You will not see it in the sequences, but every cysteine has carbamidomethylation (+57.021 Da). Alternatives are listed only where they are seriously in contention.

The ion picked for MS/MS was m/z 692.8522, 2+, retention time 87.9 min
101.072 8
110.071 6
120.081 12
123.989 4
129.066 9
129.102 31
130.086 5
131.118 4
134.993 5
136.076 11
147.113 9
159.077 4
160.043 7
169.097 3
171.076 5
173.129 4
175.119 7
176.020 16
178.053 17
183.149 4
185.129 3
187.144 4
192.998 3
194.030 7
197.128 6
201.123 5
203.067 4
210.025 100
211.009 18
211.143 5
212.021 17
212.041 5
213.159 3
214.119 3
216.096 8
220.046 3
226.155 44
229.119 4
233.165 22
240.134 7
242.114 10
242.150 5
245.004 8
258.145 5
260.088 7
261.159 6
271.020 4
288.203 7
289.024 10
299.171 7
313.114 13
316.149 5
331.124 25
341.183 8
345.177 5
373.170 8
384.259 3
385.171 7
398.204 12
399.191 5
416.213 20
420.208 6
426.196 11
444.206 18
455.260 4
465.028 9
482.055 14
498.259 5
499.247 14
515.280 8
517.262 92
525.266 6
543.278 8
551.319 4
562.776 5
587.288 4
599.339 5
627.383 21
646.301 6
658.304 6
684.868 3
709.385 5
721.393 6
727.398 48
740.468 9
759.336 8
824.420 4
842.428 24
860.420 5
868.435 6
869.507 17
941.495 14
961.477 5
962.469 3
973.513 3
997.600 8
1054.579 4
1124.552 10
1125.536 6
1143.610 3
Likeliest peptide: AGSDLVDPLPKN[Deamidated]GT
Est. probability: 98%
Modified residues: deamidation on N12 | Molecular formula: C59H97N15O23 | Calculated monoisotopic mass: 1383.6882 Da | Mass error: +1.2 ppm | Intensity explained: 38% | Cleavages seen: 8 of 13 | Observed mass: 1383.690 Da
Annotated peaks: a2 at 101.072; b2 at 129.066; y2-H2O at 159.077; b3 at 216.096; internal-GSD at 260.088; b4-H2O at 313.114; internal-SDL at 316.149; b4 at 331.124; internal-PKN[Deamidated] at 341.183; internal-GSDL at 373.170; internal-PKN[Deamidated]G at 398.204; a5 at 416.213; y4 at 420.208; b5-H2O at 426.196; b5 at 444.206; y5-H2O at 499.247; a6 at 515.280; y5 at 517.262; b6-H2O at 525.266; b6 at 543.278; internal-PLPKN[Deamidated] at 551.319; b7 at 658.304; y7-H2O at 709.385; y7 at 727.398; y8-H2O at 824.420; y8 at 842.428; b9 at 868.435; y9 at 941.495; y10 at 1054.579

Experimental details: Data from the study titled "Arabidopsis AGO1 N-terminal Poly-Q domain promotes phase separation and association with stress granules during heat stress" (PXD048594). The sample was taken from Arabidopsis thaliana. Recorded for this sample: material: seedlings, GFP immunoprecipitate. Enzyme: trypsin. Measured on Q Exactive Plus.